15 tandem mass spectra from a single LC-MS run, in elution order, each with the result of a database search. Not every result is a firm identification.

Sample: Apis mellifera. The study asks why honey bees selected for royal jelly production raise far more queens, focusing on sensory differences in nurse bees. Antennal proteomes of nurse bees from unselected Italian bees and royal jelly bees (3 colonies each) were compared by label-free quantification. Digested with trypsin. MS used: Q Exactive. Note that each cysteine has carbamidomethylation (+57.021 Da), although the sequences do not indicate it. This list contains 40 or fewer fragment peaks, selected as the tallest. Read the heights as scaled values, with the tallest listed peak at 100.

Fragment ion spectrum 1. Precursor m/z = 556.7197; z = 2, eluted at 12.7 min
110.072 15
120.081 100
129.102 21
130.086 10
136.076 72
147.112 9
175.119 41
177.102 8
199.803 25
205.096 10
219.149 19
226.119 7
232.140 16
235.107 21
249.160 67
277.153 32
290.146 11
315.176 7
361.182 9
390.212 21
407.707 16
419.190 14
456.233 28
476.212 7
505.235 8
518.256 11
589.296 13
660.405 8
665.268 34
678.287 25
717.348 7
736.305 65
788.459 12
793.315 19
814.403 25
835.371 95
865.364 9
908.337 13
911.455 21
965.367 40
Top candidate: FGDDCVEDR, secure
Precursor error: +0.7 ppm
Stretches of unproven order: none
Peaks accounted for:
ion	m/z
F immonium	120.081
y1	175.119
a2	177.102
b2	205.096
y2	290.146
y3	419.190
y4	518.256
y5	678.287
y6	793.315
y7	908.337
y8	965.367

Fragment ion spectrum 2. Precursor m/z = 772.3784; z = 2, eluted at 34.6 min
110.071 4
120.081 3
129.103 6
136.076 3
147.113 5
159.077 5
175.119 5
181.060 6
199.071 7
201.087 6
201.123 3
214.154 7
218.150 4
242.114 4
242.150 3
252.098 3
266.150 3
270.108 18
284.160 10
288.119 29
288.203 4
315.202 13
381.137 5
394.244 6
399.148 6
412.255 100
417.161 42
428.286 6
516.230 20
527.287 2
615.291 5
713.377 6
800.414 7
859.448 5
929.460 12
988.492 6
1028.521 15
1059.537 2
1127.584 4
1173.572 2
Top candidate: (+42.01)-SSAEVVESSVDPPAK, secure
Precursor error: +0.6 ppm
Stretches of unproven order: S1-A3, S9-D11
Peaks accounted for:
ion	m/z
y1-H2O	129.103
y1	147.113
int. SA	159.077
b2-H2O	199.071
int. AE	201.087
y2-NH3	201.123
y2	218.150
int. PPA	266.150
b3-H2O	270.108
b3	288.119
y3	315.202
y4-H2O	394.244
b4-H2O	399.148
y4	412.255
b4	417.161
b5	516.230
y7	713.377
y8	800.414
y9	929.460
y10	1028.521
y11	1127.584

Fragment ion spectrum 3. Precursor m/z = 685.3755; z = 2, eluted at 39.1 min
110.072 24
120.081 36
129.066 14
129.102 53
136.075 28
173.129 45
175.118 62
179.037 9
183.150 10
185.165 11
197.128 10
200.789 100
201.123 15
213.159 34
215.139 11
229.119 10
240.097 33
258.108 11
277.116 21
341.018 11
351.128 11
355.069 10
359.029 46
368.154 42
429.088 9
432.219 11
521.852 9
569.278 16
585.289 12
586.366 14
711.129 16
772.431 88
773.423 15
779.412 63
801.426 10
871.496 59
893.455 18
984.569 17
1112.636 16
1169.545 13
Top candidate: EQQLVGEVAQLR, secure
Precursor error: +0.2 ppm
Stretches of unproven order: E1-Q2, Q3-L4, G6-E7, V8-L11
Peaks accounted for:
ion	m/z
y1	175.118
b2-H2O	240.097
b2	258.108
b3-H2O	368.154
y5	586.366
y7	772.431
y8	871.496
y10	1112.636
Probable co-eluting peptide: SIFENPIHAADR [z=2] - b2 201.123, y4 432.219, y5 569.278, y7 779.412, y8 893.455

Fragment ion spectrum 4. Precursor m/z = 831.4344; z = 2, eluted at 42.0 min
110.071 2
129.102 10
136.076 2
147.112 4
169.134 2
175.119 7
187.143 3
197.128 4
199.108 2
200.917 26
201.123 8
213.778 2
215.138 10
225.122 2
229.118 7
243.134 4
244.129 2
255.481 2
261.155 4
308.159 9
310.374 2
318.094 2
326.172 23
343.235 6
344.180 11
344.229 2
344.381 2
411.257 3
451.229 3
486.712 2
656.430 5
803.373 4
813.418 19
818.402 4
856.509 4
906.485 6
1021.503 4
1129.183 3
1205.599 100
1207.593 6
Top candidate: EITIPSDTTVETTVR, probable
Precursor error: +1.4 ppm
Stretches of unproven order: E1-I2, P5-S6, T8-V14
Peaks accounted for:
ion	m/z
y1	175.119
int. TV	201.123
a2	215.138
b2-H2O	225.122
int. VE	229.118
b2	243.134
b3-H2O	326.172
b3	344.180
y8	906.485
y9	1021.503
y11	1205.599

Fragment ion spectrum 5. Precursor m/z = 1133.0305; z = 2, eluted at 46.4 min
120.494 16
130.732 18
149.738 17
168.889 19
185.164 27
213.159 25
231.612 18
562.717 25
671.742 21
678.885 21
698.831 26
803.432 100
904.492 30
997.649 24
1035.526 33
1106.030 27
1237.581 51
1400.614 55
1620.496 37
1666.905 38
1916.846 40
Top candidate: LVLCDTYYSDMTPTTSNKR, probable
Precursor error: +0.5 ppm
Stretches of unproven order: L1-V2, L3-Y8, S9-D10, P13-R19
Peaks accounted for:
ion	m/z
a2	185.164
b2	213.159
y7	803.432
y8	904.492
y9	1035.526
y11	1237.581

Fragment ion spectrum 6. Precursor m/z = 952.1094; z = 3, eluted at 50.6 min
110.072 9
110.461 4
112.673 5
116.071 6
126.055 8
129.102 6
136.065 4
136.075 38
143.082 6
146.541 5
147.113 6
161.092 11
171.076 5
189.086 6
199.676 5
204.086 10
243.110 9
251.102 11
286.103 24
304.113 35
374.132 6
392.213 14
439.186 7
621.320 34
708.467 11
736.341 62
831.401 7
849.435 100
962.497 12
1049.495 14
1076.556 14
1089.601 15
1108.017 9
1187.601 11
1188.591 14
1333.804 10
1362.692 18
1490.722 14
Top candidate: TSDYQQNDIHYEGVQNILDTQSSAK, probable
Precursor error: +0.4 ppm
Stretches of unproven order: T1-S2, Y4-Q15, N16-I17, T20-Q21, S22-A24
Peaks accounted for:
ion	m/z
H immonium	110.072
y1-H2O	129.102
Y immonium	136.075
y1	147.113
a2	161.092
b2-H2O	171.076
b2	189.086
int. QN	243.110
b3-H2O	286.103
b3	304.113
y4	392.213
y6	621.320
y7	736.341
y8	849.435
y10	1076.556
y11-NH3	1187.601

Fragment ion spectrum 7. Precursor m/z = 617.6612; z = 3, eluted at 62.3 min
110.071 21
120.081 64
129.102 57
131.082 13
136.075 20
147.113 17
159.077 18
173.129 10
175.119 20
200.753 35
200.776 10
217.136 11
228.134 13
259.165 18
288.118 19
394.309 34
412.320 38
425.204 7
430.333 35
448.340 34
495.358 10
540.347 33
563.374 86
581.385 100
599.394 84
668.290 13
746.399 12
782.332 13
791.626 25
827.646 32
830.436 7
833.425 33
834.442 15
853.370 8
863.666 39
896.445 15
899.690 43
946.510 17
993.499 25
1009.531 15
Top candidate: KQGLLPLTFANAGDYDK, probable
Precursor error: +2.4 ppm
Stretches of unproven order: K1-L5, P6-F9, A12-D14, Y15-D16
Peaks accounted for:
ion	m/z
b2-H2O 2+	120.081
y1-H2O	129.102
Y immonium	136.075
y1	147.113
y3	425.204
b5	540.347
y6	668.290
y7	782.332
y8	853.370

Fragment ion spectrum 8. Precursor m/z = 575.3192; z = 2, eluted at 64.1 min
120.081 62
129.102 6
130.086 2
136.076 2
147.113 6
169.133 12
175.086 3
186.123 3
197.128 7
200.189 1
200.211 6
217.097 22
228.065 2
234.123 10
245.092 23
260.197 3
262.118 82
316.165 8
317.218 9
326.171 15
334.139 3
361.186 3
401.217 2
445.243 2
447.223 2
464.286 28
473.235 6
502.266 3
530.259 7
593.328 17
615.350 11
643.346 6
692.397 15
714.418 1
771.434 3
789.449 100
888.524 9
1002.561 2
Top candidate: FNVPVEFGLK, secure
Precursor error: +0.7 ppm
Stretches of unproven order: none
Peaks accounted for:
ion	m/z
F immonium	120.081
y1-H2O	129.102
y1-NH3	130.086
y1	147.113
int. VP-CO	169.133
int. VP	197.128
a2	234.123
b2-NH3	245.092
y2	260.197
b2	262.118
y3	317.218
int. PVE	326.171
int. EFG	334.139
b3	361.186
int. EFGL	447.223
y4	464.286
int. PVEFG	530.259
y5	593.328
int. PVEFGL	643.346
y6	692.397
y7-H2O	771.434
y7	789.449
y8	888.524
y9	1002.561

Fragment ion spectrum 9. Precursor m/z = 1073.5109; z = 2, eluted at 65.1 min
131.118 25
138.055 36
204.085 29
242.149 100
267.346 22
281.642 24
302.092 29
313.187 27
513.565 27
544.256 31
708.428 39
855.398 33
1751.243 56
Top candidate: LQASVQDLSSFDEYSTEVK, uncertain
Peaks accounted for:
ion	m/z
b2	242.149
b3	313.187
y7	855.398

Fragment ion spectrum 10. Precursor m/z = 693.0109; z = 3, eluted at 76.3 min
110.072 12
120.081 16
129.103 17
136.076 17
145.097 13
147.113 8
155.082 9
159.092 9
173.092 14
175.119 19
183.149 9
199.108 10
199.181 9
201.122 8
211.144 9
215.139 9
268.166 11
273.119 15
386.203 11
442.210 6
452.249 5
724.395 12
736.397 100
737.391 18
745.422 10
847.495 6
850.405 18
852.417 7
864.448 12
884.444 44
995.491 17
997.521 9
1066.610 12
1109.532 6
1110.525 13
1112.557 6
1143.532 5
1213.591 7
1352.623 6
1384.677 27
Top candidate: GSQLLPEGWNMQPSYTLR, probable
Precursor error: +0.5 ppm
Stretches of unproven order: G1-Q3, L5-E7, G8-W9, P13-L17
Peaks accounted for:
ion	m/z
Y immonium	136.076
W immonium	159.092
y1	175.119
b3	273.119
b4	386.203
y6	736.397
y7	864.448
y8	995.491
y9	1109.532
b11	1213.591
y11	1352.623

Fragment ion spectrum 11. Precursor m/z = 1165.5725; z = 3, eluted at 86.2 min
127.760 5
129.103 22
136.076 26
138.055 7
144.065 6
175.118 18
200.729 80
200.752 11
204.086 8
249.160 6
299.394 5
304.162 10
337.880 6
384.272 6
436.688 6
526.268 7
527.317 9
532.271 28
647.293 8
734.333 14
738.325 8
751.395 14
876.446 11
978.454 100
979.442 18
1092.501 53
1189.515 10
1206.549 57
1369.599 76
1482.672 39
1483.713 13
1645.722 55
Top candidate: TSKPLPTVNNPESTGNLVYIYNNPFSDVEER, probable
Precursor error: -1.3 ppm
Stretches of unproven order: T1-L5, P6-V18, P24-F25, V28-E29
Peaks accounted for:
ion	m/z
Y immonium	136.076
y1	175.118
y2	304.162
b5	527.317
y4	532.271
y5	647.293
y6	734.333
y8	978.454
y9	1092.501
y10-NH3	1189.515
y10	1206.549
y11	1369.599
y12	1482.672
y13	1645.722

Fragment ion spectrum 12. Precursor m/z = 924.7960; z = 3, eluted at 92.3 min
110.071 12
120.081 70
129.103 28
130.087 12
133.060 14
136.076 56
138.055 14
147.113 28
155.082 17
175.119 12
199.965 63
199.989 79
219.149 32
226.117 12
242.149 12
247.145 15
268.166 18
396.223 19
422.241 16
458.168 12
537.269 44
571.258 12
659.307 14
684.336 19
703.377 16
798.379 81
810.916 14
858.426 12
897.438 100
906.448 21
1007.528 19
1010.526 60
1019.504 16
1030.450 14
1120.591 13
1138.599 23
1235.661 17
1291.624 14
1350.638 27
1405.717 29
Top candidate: FVDSPTGTSSSLTSPGLQLVNFDFQK, probable
Precursor error: +0.3 ppm
Stretches of unproven order: F1-V2, D3-S14, P15-L17, F24-Q25
Peaks accounted for:
ion	m/z
F immonium	120.081
y1-H2O	129.103
y1-NH3	130.087
y1	147.113
int. PG	155.082
a2	219.149
int. LQ	242.149
b2	247.145
int. PGL	268.166
int. PGLQ	396.223
y3	422.241
y4	537.269
y5	684.336
y12 2+	703.377
y6	798.379
y7	897.438
y8	1010.526
y9-H2O	1120.591
y9	1138.599

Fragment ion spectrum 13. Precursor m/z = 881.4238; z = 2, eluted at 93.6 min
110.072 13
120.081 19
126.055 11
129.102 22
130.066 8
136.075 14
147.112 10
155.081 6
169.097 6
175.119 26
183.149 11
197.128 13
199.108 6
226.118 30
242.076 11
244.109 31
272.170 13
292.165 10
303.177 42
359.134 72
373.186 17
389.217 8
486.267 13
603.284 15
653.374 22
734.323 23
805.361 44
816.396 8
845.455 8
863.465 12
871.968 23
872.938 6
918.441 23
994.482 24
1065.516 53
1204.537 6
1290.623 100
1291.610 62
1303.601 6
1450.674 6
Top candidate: GWDLPQFLAMGQDQR, secure
Precursor error: +1.5 ppm
Stretches of unproven order: G1-W2, P5-Q6, G11-D13
Peaks accounted for:
ion	m/z
F immonium	120.081
y1	175.119
int. PQ	226.118
b2	244.109
y2	303.177
b3	359.134
int. PQF	373.186
int. QFL	389.217
int. LPQF	486.267
y5	603.284
y6	734.323
y7	805.361
y8	918.441
y9	1065.516
y11	1290.623

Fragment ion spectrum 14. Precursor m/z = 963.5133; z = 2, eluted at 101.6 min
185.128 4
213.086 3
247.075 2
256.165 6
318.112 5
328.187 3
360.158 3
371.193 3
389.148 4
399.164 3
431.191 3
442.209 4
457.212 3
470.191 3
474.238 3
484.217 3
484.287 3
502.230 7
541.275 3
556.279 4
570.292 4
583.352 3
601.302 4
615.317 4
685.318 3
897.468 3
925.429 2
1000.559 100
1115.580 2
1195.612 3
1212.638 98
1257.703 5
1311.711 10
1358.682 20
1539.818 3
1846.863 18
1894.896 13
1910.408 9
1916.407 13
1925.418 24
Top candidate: LAAMDLVPDPSIICAALR, probable
Precursor error: +0.3 ppm
Stretches of unproven order: L1-A2, P10-R18
Peaks accounted for:
ion	m/z
b2	185.128
int. PD	213.086
int. MD	247.075
b3	256.165
int. AMD	318.112
int. DLV	328.187
int. MDL	360.158
int. AAMD	389.148
a5	474.238
b5-H2O	484.217
b5	502.230
b6	615.317
y9	1000.559
y10	1115.580
y11-NH3	1195.612
y11	1212.638
y12	1311.711
y14	1539.818

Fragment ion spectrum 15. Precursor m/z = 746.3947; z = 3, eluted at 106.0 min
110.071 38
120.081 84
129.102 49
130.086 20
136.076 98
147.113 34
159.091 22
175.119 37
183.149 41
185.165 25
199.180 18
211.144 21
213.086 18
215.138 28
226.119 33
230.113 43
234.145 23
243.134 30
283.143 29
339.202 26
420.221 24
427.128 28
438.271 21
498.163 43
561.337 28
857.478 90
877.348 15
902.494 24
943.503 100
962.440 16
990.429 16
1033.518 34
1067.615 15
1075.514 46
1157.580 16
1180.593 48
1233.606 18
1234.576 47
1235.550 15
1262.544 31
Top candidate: IELYCIYGGTPLPQIVWSK, probable
Precursor error: +0.9 ppm
Stretches of unproven order: I1-E2, L3-T10, P11-L12, P13-V16
Peaks accounted for:
ion	m/z
y1-H2O	129.102
y1-NH3	130.086
Y immonium	136.076
y1	147.113
W immonium	159.091
a2	215.138
y2	234.145
b2	243.134
int. LPQ	339.202
y3	420.221
int. PQIV	438.271
y7	857.478
y9	1067.615